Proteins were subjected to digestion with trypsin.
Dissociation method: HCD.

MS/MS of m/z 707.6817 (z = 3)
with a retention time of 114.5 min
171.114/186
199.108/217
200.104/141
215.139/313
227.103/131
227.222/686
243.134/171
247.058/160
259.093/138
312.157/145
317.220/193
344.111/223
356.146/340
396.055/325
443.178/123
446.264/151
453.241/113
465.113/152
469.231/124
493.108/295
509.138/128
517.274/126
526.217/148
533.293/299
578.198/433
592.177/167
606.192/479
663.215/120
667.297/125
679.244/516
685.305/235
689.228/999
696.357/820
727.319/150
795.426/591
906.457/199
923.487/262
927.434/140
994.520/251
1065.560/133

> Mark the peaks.
317.220 is y3 +GLK, 446.264 is y4 +E, 533.293 is y5 +S, 696.357 is y6 +Y, 795.426 is y7 +V, 923.487 is y8 +Q, 994.520 is y9 +A, 1065.560 is y10 +A, 243.134 is b2 +EL, 685.305 is b6, 927.434 is b8 +IE, 906.457 is y8-NH3, 453.241 is y8-H2O(2+), 312.157 is b3-H2O, 667.297 is b6-H2O, 215.139 is a2, 356.146 is PEE internal, 443.178 is SPEE internal, 469.231 is PEEI internal, 727.319 is PEEIEE internal

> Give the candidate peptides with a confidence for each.
ELSPEEIEEAAQVYSEGLK
Probability correct: 0.99
Other candidates: n/a

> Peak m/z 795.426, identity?
Ion: y7. m/z: 795.426. Corresponds to the last 7 residues (VYSEGLK), charge 1+.

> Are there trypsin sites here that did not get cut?
Zero.

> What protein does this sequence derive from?
Methionine--tRNA ligase, cytoplasmic (mars1, A0AB32TPL0), residues 254 to 272.